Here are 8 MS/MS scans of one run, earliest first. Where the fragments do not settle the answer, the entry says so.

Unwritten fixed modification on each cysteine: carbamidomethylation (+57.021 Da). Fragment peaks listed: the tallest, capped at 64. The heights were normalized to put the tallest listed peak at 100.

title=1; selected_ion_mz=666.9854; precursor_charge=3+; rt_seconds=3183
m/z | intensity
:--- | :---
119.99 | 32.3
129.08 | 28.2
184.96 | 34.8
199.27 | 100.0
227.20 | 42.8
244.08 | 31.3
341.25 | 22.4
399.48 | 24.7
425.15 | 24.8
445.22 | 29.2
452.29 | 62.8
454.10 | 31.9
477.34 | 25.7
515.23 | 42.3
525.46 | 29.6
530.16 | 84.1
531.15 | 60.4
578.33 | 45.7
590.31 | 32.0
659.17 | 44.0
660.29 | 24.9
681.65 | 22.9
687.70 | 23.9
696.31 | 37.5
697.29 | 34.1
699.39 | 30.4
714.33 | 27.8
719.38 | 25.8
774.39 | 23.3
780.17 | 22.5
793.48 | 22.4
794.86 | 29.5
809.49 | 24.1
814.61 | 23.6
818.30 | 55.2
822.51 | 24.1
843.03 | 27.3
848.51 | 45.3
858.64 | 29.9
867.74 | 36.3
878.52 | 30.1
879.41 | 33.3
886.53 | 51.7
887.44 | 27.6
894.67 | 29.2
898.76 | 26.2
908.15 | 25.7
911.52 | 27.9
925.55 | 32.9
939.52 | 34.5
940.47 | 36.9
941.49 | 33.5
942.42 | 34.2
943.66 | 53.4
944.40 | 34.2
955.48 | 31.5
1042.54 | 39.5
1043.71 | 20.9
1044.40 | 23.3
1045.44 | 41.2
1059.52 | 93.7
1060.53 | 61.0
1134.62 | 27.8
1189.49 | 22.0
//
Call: ILVN(deam)HQSFPNEENDVDK - fairly confident, 90%
Calculated monoisotopic mass: 1997.9330 Da
Ion assignments: 119.99 is imm. F, 129.08 is y1-18, 199.27 is a2, 227.20 is b2, 530.16 is y9^2, 578.33 is b5, 590.31 is y5, 719.38 is y6, 780.17 is y13^2, 793.48 is b7, 848.51 is y7, 940.47 is b8, 943.66 is y16^2, 1059.52 is y9, 1060.53 is y9 isotope, 1134.62 is b10-17, 1189.49 is y10-17

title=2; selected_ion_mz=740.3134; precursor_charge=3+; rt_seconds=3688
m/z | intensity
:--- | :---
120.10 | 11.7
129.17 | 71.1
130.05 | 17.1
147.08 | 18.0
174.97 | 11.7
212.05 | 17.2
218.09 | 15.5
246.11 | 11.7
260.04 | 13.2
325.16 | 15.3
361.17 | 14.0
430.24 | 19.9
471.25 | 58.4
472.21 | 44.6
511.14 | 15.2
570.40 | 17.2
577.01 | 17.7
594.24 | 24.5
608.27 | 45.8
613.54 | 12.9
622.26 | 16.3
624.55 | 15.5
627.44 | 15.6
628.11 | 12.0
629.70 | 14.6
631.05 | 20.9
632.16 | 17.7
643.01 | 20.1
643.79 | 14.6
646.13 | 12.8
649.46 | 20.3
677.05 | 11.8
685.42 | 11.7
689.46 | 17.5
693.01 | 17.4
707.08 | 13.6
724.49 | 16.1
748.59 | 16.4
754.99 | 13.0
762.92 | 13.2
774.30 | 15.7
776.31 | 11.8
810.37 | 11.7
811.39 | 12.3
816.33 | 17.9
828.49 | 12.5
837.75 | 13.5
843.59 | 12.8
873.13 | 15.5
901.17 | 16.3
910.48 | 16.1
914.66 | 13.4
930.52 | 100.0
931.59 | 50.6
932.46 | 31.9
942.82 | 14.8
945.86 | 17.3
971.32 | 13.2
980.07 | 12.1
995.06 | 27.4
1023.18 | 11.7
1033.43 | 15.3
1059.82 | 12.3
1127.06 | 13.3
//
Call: NGGEDTDNEEGEEENPLEIK via the M+1 peak - leaning, 65%
Ion assignments: 129.17 is y1-18, 147.08 is y1, 624.55 is b12^2, 810.37 is b15^2, 930.52 is y16^2, 980.07 is b18^2

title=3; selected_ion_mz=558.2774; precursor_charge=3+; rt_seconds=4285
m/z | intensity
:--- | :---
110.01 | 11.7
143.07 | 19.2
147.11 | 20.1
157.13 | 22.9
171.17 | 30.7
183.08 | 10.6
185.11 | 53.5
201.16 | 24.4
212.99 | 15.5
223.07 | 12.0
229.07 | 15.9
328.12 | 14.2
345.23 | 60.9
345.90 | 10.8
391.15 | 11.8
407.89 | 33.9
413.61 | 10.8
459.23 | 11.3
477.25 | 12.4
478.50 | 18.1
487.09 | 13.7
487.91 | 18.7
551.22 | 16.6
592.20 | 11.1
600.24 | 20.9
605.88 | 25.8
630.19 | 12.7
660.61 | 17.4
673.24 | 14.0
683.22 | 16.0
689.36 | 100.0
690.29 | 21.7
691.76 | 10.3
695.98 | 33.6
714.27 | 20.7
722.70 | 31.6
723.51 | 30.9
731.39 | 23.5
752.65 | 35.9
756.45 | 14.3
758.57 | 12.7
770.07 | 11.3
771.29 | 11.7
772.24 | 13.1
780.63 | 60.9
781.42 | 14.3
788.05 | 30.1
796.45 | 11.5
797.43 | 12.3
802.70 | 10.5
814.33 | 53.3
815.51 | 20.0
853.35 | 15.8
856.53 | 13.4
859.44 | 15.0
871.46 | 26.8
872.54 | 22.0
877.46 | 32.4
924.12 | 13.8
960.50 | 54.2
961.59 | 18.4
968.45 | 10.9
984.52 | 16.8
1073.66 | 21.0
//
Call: IDSFHITGLPDNSEK - confident, 99%
Calculated monoisotopic mass: 1671.8104 Da
Ion assignments: 110.01 is imm. H, 147.11 is y1, 201.16 is a2, 229.07 is b2, 345.23 is y6^2 or y3-18, 407.89 is b7^2, 459.23 is y4-18, 477.25 is y4, 592.20 is y5, 600.24 is b5, 605.88 is y11^2, 689.36 is y6, 690.29 is y6 isotope, 722.70 is y13^2, 780.63 is y14^2, 796.45 is b7-18, 814.33 is b7, 815.51 is b7 isotope, 859.44 is y8, 871.46 is b8, 960.50 is y9, 961.59 is y9 isotope, 984.52 is b9, 1073.66 is y10

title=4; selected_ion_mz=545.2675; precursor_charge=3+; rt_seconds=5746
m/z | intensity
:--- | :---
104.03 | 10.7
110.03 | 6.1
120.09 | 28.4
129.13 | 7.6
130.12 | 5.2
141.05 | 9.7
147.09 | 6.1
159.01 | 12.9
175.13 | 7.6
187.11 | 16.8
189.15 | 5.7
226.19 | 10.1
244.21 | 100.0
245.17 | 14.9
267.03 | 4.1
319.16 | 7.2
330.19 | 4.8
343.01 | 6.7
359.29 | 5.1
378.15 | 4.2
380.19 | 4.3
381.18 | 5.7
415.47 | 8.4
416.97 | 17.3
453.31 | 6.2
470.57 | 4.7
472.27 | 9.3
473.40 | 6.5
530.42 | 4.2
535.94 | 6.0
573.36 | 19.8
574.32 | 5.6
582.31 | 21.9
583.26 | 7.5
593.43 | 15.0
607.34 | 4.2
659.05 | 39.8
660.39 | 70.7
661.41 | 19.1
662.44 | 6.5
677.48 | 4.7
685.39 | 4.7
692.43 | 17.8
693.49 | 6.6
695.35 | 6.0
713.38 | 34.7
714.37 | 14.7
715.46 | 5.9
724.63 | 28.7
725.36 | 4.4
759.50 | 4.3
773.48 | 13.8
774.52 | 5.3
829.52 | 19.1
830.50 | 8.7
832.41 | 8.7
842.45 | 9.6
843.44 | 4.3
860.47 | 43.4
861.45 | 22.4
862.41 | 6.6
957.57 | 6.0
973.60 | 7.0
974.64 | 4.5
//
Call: GEMMDLQHGSLFLR - fairly confident, 90%
Calculated monoisotopic mass: 1632.7752 Da
Ion assignments: 104.03 is imm. M, 110.03 is imm. H, 120.09 is imm. F, 159.01 is a2, 175.13 is y1, 187.11 is b2, 415.47 is y7^2, 530.42 is y4-18, 535.94 is y9^2, 593.43 is y10^2, 659.05 is y11^2, 677.48 is b6, 692.43 is y6, 693.49 is y6 isotope, 724.63 is y12^2, 829.52 is y7, 830.50 is y7 isotope, 957.57 is y8

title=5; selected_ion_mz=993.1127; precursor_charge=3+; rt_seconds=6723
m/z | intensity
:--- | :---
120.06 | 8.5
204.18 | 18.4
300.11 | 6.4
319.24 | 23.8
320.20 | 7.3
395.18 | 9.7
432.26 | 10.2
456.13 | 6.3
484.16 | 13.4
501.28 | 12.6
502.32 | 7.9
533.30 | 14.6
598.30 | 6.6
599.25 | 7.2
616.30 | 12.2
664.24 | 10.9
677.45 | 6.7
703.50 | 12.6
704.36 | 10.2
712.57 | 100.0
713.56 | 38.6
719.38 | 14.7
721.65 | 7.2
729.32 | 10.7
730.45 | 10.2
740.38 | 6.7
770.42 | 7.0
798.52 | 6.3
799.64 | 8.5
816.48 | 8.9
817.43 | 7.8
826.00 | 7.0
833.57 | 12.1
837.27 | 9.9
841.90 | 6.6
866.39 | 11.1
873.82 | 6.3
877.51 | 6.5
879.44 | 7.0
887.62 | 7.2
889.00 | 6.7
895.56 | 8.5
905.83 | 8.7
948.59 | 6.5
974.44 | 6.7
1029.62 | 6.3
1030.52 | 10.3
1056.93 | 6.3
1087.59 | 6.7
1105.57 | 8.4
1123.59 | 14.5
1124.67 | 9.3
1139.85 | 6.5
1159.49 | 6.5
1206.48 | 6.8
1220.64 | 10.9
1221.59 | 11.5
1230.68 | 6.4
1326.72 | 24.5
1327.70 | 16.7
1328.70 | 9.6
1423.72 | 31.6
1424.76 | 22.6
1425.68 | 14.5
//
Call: SGENLDLSCFTESNPPAEYFWTIN(deam)GK - confident, 99%
Calculated monoisotopic mass: 2976.3124 Da
Ion assignments: 120.06 is imm. F, 204.18 is y2, 319.24 is y3, 432.26 is y4, 484.16 is b5-17, 501.28 is b5, 533.30 is y5, 598.30 is b6-18, 599.25 is b6-17, 616.30 is b6, 712.57 is y12^2, 719.38 is y6, 729.32 is b7, 798.52 is b8-18, 816.48 is b8, 866.39 is y7, 877.51 is y15^2, 1029.62 is y8, 1105.57 is b10-18, 1123.59 is b10, 1124.67 is b10 isotope, 1206.48 is b11-18, 1326.72 is y11, 1327.70 is y11 isotope, 1423.72 is y12, 1424.76 is y12 isotope

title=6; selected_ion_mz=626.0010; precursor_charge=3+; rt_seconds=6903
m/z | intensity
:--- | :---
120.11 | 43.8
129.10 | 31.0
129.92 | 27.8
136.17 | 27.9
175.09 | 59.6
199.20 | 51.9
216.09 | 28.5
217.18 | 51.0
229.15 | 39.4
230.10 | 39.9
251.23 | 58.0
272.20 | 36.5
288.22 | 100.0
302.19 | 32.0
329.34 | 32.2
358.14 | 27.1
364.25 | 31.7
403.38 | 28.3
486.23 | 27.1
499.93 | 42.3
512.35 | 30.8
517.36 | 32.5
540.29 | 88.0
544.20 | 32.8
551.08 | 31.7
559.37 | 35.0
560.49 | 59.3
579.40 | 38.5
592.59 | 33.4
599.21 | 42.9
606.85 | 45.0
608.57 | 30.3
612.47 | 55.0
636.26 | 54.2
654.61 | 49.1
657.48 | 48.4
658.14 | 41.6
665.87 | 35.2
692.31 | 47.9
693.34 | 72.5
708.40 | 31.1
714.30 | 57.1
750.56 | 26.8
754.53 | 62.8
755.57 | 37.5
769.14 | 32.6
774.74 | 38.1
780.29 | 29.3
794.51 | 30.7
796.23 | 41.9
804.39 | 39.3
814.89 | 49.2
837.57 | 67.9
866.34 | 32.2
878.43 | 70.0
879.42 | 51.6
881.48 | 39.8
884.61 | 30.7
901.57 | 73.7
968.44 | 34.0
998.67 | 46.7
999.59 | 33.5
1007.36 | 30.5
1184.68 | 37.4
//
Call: NN(deam)VLHLWPFTIHDLR - leaning, 70%; N(deam)NVLHLWPFTIHDLR - doubtful, 25%
Ion assignments for the first candidate: 120.11 is imm. F, 175.09 is y1, 230.10 is b2, 288.22 is y2, 329.34 is b3, 403.38 is y3, 486.23 is b12-18^3 or b12-17^3, 499.93 is y8^2, 540.29 is y4, 579.40 is b5, 612.47 is b10^2, 692.31 is b6, 754.53 is y6, 755.57 is y6 isotope, 774.74 is y12^2, 878.43 is b7, 881.48 is y14^2, 901.57 is y7, 998.67 is y8, 999.59 is y8 isotope, 1184.68 is y9

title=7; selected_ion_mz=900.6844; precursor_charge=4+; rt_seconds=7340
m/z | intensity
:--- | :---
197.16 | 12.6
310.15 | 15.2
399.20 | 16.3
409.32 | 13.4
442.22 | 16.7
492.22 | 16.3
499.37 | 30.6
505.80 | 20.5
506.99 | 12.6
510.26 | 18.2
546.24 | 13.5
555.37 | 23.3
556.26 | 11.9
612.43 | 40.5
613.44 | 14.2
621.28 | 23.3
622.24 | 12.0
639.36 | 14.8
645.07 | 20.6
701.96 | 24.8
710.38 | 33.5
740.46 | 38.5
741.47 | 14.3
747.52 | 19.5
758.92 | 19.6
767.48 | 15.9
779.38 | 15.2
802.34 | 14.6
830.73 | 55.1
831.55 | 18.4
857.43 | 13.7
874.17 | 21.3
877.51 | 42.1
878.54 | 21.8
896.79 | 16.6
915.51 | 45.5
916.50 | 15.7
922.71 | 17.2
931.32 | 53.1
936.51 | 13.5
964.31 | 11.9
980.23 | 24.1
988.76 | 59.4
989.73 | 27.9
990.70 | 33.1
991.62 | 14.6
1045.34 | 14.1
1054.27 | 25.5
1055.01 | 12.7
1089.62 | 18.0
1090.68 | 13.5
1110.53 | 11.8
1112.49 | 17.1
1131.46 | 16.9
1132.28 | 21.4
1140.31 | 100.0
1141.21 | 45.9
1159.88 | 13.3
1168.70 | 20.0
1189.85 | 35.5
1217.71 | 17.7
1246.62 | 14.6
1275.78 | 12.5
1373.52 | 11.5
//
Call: not identified

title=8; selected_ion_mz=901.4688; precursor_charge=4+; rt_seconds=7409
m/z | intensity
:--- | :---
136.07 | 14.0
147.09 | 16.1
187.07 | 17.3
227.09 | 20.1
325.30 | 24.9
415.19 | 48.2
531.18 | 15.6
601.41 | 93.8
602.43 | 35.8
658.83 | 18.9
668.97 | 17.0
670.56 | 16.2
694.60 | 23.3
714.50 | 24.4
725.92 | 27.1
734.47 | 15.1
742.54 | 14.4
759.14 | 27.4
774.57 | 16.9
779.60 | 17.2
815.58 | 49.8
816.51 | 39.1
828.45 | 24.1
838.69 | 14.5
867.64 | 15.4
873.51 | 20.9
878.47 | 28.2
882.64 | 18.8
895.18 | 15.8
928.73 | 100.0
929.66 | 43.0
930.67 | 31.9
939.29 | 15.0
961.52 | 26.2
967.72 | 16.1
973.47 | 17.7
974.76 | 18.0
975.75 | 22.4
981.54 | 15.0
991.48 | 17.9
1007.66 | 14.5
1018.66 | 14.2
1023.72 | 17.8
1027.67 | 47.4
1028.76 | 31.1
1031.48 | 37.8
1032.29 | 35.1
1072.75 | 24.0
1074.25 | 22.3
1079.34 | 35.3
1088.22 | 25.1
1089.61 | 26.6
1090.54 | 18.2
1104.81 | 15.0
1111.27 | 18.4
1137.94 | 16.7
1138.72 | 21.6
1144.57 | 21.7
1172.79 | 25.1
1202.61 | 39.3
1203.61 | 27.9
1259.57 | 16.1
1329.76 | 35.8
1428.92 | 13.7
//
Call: TPELRDDDFLGGAECSLGQIVSSQVLTLPLMLK - confident, 99%
Calculated monoisotopic mass: 3601.8372 Da
Ion assignments: 147.09 is y1, 601.41 is y5, 602.43 is y5 isotope, 658.83 is b12^2, 694.60 is b13^2, 714.50 is y6, 759.14 is b14^2, 815.58 is y7, 873.51 is b16-18^2, 882.64 is b16^2, 928.73 is y8, 929.66 is y8 isotope, 939.29 is b17^2, 967.72 is b18^2, 1027.67 is y9, 1028.76 is y9 isotope, 1031.48 is b19^2, 1088.22 is b20^2, 1089.61 is b9, 1090.54 is b9 isotope, 1137.94 is b21^2, 1138.72 is y10-17, 1144.57 is y21^2, 1172.79 is y22^2, 1202.61 is b10, 1203.61 is b10 isotope, 1259.57 is b11, 1329.76 is y12, 1428.92 is y13

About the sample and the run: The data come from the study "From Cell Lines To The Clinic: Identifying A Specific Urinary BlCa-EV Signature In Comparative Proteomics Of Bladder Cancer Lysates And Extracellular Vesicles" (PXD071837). Origin (species): Homo sapiens. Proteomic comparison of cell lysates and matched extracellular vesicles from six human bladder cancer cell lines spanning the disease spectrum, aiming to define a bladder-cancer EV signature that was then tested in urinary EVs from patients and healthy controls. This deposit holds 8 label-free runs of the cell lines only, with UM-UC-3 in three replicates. The peptides result from digestion with trypsin. MS instrument: Orbitrap Eclipse | fragmentation: HCD. Fragment tolerance: 0.5 m/z.